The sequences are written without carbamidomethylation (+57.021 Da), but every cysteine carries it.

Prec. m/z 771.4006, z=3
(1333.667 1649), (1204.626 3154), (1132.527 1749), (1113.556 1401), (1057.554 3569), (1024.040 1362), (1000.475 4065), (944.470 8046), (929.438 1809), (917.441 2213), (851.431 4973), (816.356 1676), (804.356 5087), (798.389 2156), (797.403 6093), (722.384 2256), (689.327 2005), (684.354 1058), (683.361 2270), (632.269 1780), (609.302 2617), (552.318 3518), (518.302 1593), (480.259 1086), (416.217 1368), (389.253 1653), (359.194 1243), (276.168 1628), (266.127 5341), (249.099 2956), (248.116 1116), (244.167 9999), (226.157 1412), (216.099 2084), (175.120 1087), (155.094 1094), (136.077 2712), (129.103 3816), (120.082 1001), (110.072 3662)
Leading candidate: HQTLELEKEFLFNMYLTR
Chance of being right: 0.99
Chemical formula: C106H162N26O30S; Error: +5.6 ppm; Explained intensity: 58%; Measured neutral mass: 2311.180 Da; Order taken from the database: H1-Q2, T3-L4
Fragment ions: 110.072 (imm(H)), 120.082 (imm(F)), 136.077 (imm(Y)), 175.120 (y1), 248.116 (b2-H2O), 249.099 (b2-NH3), 266.127 (b2), 276.168 (y2), 389.253 (y3), 480.259 (b4), 518.302 (internal-KEFL), 552.318 (y4), 609.302 (b5), 683.361 (y5), 722.384 (b6), 797.403 (y6), 851.431 (b7), 944.470 (y7), 1024.040 (y16 2+), 1057.554 (y8), 1204.626 (y9), 1333.667 (y10)

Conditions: Sample organism: Homo sapiens. Digestion protease: trypsin. Fragmentation: HCD.